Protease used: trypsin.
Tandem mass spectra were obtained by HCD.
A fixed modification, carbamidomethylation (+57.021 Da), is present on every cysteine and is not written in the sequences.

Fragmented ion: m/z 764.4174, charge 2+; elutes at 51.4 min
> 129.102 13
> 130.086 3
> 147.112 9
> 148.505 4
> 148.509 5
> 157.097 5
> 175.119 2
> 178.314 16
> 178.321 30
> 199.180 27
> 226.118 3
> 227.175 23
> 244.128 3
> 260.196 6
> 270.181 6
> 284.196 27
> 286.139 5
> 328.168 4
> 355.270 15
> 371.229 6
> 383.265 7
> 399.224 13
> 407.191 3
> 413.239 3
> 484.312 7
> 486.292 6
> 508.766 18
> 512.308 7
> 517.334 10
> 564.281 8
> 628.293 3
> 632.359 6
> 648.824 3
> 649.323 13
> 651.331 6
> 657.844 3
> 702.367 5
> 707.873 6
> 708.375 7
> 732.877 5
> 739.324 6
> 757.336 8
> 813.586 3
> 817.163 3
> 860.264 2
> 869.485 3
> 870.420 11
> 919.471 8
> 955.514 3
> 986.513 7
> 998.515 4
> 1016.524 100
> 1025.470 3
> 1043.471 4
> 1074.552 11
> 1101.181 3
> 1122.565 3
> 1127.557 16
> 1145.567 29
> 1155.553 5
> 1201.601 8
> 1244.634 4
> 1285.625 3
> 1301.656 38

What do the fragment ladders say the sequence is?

With a charge of 2+, the precursor at m/z 764.4174 amounts to 1526.820 Da as a neutral molecule.

Here is the y series, read from the C-terminus and starting from water plus a proton (19.018):
y1 147.112: +128.094 = K
y2 260.196: +113.084 = L/I
y4 517.334: +257.138 = maybe E + K, or R + T; order not shown
y5 632.359: +115.025 = D
y? 919.471: +287.112 = maybe T + W; order not shown
y? 1016.524: +97.053 = P
y? 1145.567: +129.043 = E
y? 1244.634: +99.067 = V
y? 1301.656: +57.022 = G
Subtract the last y ion from the whole peptide (MH+): 226.17 = a mass that would fit L/I + L/I

b series from the N-terminal end, starting value H+ (1.007):
b2 227.175: +226.168 = a mass that would fit L/I + L/I
b3 284.196: +57.021 = G
b4 383.265: +99.069 = V
b5 512.308: +129.043 = E

Sequence with mass gaps: {226.168}GVEP{287.112}D{257.138}LK. Read L as L or I.

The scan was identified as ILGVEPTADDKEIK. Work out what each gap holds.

IL accounts for the 226.168 gap (calc. 226.168).
TAD accounts for the 287.112 gap (calc. 287.112).
KE accounts for the 257.138 gap (calc. 257.138).
Total: 1526.819 Da calculated, 1526.820 Da from the precursor.

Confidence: 99%
Fragment matches: {"147.112": "y1", "260.196": "y2", "517.334": "y4", "632.359": "y5", "919.471": "y8", "1016.524": "y9", "508.766": "y9^2", "1145.567": "y10", "1244.634": "y11", "1301.656": "y12", "651.331": "y12^2", "707.873": "y13^2", "227.175": "b2", "284.196": "b3", "383.265": "b4", "512.308": "b5", "129.102": "y1-H2O", "130.086": "y1-NH3", "371.229": "y3-H2O", "998.515": "y9-H2O", "1127.557": "y10-H2O", "564.281": "y10-H2O^2", "1122.565": "b11-NH3", "199.180": "a2", "355.270": "a4", "484.312": "a5", "157.097": "internal GV", "244.128": "internal DK", "270.181": "internal LGV", "286.139": "internal GVE", "399.224": "internal LGVE", "628.293": "internal PTADDK", "708.375": "y13^2+i"}